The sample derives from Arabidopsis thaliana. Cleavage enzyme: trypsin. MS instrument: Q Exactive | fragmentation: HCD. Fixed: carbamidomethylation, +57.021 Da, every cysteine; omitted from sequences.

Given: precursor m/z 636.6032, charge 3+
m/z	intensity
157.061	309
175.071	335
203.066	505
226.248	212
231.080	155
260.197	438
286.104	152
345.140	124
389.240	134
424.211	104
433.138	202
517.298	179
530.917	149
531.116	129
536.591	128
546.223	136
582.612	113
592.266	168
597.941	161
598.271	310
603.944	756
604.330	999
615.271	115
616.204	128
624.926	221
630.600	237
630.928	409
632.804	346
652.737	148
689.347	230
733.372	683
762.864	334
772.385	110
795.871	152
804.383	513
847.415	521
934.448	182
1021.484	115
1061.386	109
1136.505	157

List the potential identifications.
  SDT(+79.97)M(+15.99)IKDSSNESQEIK	90%
  S(+79.97)DTM(+15.99)IKDSSNESQEIK	10%
The peaks do not settle the modification site.

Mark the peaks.
260.197,y2
389.240,y3
517.298,y4
604.330,y5
733.372,y6
847.415,y7
424.211,y7^2
934.448,y8
1021.484,y9
1136.505,y10
632.804,y11^2
689.347,y12^2
762.864,y13^2
203.066,b2
531.116,b4
1061.386,b9
652.737,b11^2
804.383,y14-98^2
286.104,b3-98
433.138,b4-98
546.223,b5-98
175.071,a2
603.944,parent-98^3
615.271,parent-64^3
630.600,parent-18^3
630.928,parent-17^3
345.140,internal-ESQ

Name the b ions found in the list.
b2, b4, b9 and b11.

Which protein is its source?
Patatin-like protein 1 (PLP1, O23179), residues 399 to 414.

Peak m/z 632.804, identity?
That peak, m/z 632.804, is y11^2: the last 11 residues (KDSSNESQEIK), charge 2+.